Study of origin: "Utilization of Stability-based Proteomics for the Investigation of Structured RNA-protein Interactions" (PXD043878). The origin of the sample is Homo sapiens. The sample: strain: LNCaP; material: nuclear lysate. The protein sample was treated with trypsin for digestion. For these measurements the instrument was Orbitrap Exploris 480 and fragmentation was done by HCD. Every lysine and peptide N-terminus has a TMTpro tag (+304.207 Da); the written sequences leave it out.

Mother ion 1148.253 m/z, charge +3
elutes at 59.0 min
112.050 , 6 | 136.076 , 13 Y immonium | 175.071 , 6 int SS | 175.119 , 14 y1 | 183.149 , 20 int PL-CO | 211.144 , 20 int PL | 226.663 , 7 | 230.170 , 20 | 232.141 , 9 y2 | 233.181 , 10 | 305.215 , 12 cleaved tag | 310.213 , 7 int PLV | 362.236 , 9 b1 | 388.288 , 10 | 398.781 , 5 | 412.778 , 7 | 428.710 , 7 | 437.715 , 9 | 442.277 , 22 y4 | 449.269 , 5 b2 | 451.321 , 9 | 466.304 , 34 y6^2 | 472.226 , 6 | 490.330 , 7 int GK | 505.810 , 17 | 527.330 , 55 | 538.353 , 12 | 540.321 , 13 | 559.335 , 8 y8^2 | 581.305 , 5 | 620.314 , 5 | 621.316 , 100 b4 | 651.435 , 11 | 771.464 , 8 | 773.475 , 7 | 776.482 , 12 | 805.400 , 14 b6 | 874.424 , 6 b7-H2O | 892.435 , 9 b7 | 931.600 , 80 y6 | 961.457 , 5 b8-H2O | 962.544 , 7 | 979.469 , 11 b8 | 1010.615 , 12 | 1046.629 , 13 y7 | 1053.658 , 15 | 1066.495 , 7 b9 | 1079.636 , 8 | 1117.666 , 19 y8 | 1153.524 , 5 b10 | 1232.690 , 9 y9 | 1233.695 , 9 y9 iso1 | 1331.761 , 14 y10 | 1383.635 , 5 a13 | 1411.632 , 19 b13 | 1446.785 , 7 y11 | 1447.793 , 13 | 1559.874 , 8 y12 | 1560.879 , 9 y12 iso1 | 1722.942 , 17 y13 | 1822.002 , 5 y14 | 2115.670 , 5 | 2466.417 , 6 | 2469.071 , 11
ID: GSGDPSSSSSSGNPLVYLDVDAN(+0.98)GKPLGR (prob. 0.99)
Modified residues: deamidation on N23; Formula: C134[13C]14H238N36[15N]4O53; Cleavages seen: 21 of 28; Protein's organism: Homo sapiens; Observed mass: 3441.737 Da; Stretches of unproven order: G3-D4, P5-S6, S11-N13, P14-L15, G24-K25, P26-L27